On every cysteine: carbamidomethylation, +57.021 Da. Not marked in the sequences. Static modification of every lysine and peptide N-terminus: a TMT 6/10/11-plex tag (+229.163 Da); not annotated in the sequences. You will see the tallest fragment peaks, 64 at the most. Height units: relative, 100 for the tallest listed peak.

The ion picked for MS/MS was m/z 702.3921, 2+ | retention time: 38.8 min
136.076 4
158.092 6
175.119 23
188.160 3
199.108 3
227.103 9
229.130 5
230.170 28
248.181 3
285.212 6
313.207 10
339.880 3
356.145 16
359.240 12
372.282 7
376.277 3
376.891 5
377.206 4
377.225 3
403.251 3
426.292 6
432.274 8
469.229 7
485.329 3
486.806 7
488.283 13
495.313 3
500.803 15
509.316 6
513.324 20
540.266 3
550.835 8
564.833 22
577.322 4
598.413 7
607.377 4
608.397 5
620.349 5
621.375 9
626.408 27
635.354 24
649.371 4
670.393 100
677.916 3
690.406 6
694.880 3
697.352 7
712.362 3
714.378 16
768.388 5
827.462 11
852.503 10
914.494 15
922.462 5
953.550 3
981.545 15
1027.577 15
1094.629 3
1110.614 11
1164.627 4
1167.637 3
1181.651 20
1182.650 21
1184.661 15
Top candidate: M(+15.99)LSLPEELAR (99%)
Calculated monoisotopic mass: 1402.7693 Da
Mass error: +0.3 ppm
Explained intensity: 56%
Bonds covered: 7 of 9
Precursor neutral mass: 1402.770 Da
Ions assigned:
136.076 4 unknown
158.092 6 y1-NH3
175.119 23 y1
188.160 3 unknown
199.108 3 unknown
227.103 9 unknown
229.130 5 y2-NH3
230.170 28 tag ion
248.181 3 unknown
285.212 6 unknown
313.207 10 unknown
339.880 3 unknown
356.145 16 internal-PEE
359.240 12 y3
372.282 7 unknown
376.277 3 unknown
376.891 5 unknown
377.206 4 b1
377.225 3 unknown
403.251 3 unknown
426.292 6 b2-CH4SO
432.274 8 unknown
469.229 7 internal-LPEE
485.329 3 unknown
486.806 7 unknown
488.283 13 y4
495.313 3 unknown
500.803 15 unknown
509.316 6 unknown
513.324 20 b3-CH4SO
540.266 3 internal-PEELA
550.835 8 unknown
564.833 22 unknown
577.322 4 b3
598.413 7 unknown
607.377 4 unknown
608.397 5 unknown
620.349 5 unknown
621.375 9 unknown
626.408 27 b4-CH4SO
635.354 24 unknown
649.371 4 unknown
670.393 100 precursor-CH4SO++
677.916 3 unknown
690.406 6 b4
694.880 3 unknown
697.352 7 y6-NH3
712.362 3 unknown
714.378 16 y6
768.388 5 unknown
827.462 11 y7
852.503 10 b6-CH4SO
914.494 15 y8
922.462 5 unknown
953.550 3 unknown
981.545 15 b7-CH4SO
1027.577 15 y9
1094.629 3 b8-CH4SO
1110.614 11 unknown
1164.627 4 unknown
1167.637 3 unknown
1181.651 20 unknown
1182.650 21 unknown
1184.661 15 unknown

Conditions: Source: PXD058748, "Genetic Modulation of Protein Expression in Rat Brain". The specimen is from Rattus norvegicus. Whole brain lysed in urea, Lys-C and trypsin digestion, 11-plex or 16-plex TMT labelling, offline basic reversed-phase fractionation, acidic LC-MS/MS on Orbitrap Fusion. Conditions of this sample: material: whole brain. Proteins were cut into peptides with trypsin. The peptide ions were fragmented by HCD; the mass spectrometer was Orbitrap Fusion.